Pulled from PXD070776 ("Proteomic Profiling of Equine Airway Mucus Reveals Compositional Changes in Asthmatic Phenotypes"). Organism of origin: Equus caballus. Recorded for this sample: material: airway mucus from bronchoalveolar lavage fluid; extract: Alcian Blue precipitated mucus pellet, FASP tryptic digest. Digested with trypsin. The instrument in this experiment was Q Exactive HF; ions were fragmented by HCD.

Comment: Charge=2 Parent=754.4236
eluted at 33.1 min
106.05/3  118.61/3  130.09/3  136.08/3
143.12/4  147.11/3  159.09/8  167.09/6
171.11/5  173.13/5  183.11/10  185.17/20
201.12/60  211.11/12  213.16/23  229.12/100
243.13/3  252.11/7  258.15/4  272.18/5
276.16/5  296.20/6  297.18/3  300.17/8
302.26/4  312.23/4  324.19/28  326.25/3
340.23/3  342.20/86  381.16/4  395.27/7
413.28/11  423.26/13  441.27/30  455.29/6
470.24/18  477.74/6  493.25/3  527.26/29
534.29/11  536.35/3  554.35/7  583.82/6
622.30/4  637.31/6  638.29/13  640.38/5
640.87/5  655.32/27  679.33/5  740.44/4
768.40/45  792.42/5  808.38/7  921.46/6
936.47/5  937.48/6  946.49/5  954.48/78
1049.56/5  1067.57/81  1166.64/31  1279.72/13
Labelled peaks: y1 at 147.11 | y2 at 276.16 | y3 at 470.24 | y4 at 527.26 | y5 at 655.32 | y6 at 768.40 | y7 at 954.48 | y7++ at 477.74 | y8 at 1067.57 | y8++ at 534.29 | y9 at 1166.64 | y9++ at 583.82 | y10 at 1279.72 | b2 at 229.12 | b3 at 342.20 | b4 at 441.27 | b5 at 554.35 | b6 at 740.44 | y1-NH3 at 130.09 | y2-H2O at 258.15 | y5-H2O at 637.31 | y5-NH3 at 638.29 | y7-H2O at 936.47 | y8-H2O at 1049.56 | b2-H2O at 211.11 | b3-H2O at 324.19 | b4-H2O at 423.26 | b5-H2O at 536.35 | a2 at 201.12 | a4 at 413.28 | int. VL-CO at 185.17 | int. VL at 213.16 | int. GH[+57.0215] at 252.11 | int. LW-CO at 272.18 | int. LW at 300.17 | int. VLV at 312.23 | int. LVL at 326.25 | int. GH[+57.0215]E at 381.16 | int. LQGH[+57.0215] at 493.25 | Imm-W at 159.09
Matches:
#1 EVLVLWLQGH[+57.0215]EK: 0.75
#2 another sequence or form: 0.25